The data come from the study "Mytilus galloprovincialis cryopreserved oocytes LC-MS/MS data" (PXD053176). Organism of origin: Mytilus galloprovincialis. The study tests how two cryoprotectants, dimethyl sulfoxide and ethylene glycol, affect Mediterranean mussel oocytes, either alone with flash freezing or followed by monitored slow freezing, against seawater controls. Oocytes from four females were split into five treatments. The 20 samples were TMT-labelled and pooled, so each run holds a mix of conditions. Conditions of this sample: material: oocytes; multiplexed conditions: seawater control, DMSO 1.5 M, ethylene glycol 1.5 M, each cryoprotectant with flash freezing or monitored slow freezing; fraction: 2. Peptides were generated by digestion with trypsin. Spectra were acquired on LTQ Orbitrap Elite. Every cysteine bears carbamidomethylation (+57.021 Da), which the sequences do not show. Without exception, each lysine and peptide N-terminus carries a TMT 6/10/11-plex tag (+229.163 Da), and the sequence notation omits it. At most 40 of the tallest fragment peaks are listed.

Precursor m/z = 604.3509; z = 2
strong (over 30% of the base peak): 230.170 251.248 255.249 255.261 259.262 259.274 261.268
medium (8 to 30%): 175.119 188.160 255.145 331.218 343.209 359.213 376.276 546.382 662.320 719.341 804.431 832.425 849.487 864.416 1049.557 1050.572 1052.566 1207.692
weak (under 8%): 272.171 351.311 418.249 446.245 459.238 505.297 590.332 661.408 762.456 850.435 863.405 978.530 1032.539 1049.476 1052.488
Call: ESTDGLK
Conf.: secure, 99%
Mods: only the fixed ones
Molecular formula: C46[13C]8H92N10[15N]2O18
Theoretical neutral mass: 1206.6862 Da
Bonds covered: 6 of 6
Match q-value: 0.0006
Explained peaks: {"230.17": "whole tag", "331.22": "a1", "359.21": "b1", "376.28": "y1", "418.25": "a2", "446.25": "b2", "546.38": "y3", "661.41": "y4", "662.32": "b4", "719.34": "b5", "762.46": "y5", "804.43": "a6", "832.43": "b6", "849.49": "y6", "1207.69": "parent"}